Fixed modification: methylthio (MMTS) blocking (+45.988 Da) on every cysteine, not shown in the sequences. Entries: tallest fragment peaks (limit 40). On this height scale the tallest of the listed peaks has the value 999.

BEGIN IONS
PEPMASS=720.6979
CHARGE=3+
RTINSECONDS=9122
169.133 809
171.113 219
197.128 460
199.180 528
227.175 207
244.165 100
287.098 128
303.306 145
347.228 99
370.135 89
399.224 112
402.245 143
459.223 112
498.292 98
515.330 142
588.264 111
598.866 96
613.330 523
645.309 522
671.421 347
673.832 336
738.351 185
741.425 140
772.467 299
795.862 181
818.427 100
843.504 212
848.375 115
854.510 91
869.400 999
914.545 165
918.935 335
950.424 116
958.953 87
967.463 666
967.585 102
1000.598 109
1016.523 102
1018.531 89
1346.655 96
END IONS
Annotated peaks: none
Hits: not identified
Observed mass: 2159.072 Da

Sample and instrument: The analysed material came from Mus musculus. The sample: strain: TSGFP trophoblast stem cell line; material: trophoblast stem cells; genotype: Tbl1x-3xFlag overexpression; treatment: PD0325901; dose: 3 µM; extract: anti-FLAG co-immunoprecipitation of nuclear extract, on-bead digest; method: Q Exactive HF. The protease used was trypsin. Which fragmentation method? HCD.